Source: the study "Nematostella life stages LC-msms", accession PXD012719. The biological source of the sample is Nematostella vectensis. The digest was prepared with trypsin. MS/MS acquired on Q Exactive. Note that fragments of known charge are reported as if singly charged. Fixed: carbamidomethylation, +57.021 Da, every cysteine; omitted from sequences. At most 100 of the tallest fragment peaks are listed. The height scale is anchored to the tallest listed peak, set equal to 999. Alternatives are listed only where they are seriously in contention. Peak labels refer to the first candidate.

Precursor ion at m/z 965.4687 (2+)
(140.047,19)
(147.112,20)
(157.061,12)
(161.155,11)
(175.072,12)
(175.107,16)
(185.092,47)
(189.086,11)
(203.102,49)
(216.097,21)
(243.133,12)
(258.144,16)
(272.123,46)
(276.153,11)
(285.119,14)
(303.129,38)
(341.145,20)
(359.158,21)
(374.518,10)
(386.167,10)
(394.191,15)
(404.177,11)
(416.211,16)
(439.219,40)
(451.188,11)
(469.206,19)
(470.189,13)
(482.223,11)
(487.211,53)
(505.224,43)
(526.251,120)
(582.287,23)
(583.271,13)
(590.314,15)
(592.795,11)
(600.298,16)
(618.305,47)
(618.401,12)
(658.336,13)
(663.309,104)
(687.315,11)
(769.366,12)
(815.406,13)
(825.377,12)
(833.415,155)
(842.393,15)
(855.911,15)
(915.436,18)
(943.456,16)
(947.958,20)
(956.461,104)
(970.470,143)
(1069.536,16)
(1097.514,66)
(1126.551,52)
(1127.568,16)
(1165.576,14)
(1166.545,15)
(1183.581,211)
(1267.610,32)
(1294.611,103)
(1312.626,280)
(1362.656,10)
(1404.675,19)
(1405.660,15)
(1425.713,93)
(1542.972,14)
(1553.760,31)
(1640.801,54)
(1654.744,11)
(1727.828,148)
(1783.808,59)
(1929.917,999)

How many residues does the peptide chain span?
The peptide has 18 residues.

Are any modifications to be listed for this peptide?
No modification to report.

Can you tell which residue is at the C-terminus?
Lysine, K.

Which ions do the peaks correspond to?
147.112 = y(1)+ | 276.153 = y(2)+ | 439.219 = y(3)+ | 526.251 = y(4)+ | 663.309 = y(5)+ | 833.415 = y(7)+ | 970.470 = y(8)+ | 1069.536 = y(9)+ | 1126.551 = y(10)+ | 1183.581 = y(11)+ | 1312.626 = y(12)+ | 1425.713 = y(13)+ | 1553.760 = y(14)+ | 1640.801 = y(15)+ | 1727.828 = y(16)+ | 203.102 = b(2)+ | 505.224 = b(5)+ | 618.305 = b(6)+ | 1097.514 = b(11)+ | 1267.610 = b(13)+ | 1404.675 = b(14)+ | 1783.808 = b(17)+ | 258.144 = y(2)-H2O+ | 815.406 = y(7)-H2O+ | 1165.576 = y(11)-H2O+ | 1166.545 = y(11)-NH3+ | 1294.611 = y(12)-H2O+ | 855.911 = y(16)-NH3++ | 185.092 = b(2)-H2O+ | 272.123 = b(3)-H2O+ | 359.158 = b(4)-H2O+ | 487.211 = b(5)-H2O+ | 600.298 = b(6)-H2O+ | 175.107 = a(2)+ | 590.314 = a(6)+ | 956.461 = precursor-H2O++ | 1929.917 = precursor+ | 157.061 = int SS-H2O | 175.072 = int SS | 189.086 = int TS | 216.097 = int SQ | 243.133 = int IE | 285.119 = int SSQ-H2O | 303.129 = int SSQ | 404.177 = int TSSQ | 416.211 = int SSQI

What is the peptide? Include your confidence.
TTSSQIEGGVHGLHSYEK (high, 99%)

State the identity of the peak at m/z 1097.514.
The signal at m/z 1097.514 is annotated b(11)+: the first 11 residues (TTSSQIEGGVH), charge 1+.

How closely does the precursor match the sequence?
m/z (calc) = 965.4687; error = 0.0 ppm.

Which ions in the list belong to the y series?
y1, y2, y3, y4, y5, y7, y8, y9, y10, y11, y12, y13, y14, y15 and y16.